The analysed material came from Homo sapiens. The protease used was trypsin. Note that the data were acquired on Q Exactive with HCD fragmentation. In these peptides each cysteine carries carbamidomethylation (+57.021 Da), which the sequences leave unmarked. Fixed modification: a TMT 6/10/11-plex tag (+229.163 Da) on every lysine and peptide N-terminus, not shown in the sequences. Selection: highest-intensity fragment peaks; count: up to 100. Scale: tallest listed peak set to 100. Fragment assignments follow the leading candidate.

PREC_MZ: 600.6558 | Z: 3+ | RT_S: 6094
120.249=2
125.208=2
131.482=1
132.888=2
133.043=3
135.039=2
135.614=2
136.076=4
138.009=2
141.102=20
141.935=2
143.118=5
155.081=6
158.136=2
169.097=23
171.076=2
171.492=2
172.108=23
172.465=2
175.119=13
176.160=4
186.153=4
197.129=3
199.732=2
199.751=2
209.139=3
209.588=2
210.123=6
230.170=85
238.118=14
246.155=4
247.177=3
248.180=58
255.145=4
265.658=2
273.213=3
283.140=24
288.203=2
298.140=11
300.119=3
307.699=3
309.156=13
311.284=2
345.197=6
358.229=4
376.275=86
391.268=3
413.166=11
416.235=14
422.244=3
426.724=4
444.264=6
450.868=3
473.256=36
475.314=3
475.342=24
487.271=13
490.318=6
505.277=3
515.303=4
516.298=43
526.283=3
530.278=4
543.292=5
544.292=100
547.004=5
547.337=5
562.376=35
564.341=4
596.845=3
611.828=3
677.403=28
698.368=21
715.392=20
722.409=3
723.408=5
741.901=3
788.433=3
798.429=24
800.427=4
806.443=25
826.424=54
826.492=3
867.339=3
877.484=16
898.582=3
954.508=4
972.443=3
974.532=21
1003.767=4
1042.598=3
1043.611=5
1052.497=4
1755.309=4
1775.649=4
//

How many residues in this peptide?
Peptide length = 14 residues.

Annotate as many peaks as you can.
376.275 y1+
475.342 y2+
562.376 y3+
677.403 y4+
806.443 y5+
877.484 y6+
974.532 y7+
416.235 b2+
473.256 b3+
544.292 b4+
698.368 b6+
826.424 b7+
788.433 y5-H2O+
543.292 y8-NH3++
526.283 b4-H2O+
516.298 a4+
798.429 a7+
141.102 int(AP-CO)
155.081 int(PG)
169.097 int(AP)
283.140 int(PGQ)
298.140 int(PAE)
413.166 int(PAED)
230.170 whole tag

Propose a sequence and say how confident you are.
GEGAPGQPAEDSVK [99%]

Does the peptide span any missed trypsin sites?
Missed sites: 0.

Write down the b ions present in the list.
b2, b3, b4, b6 and b7.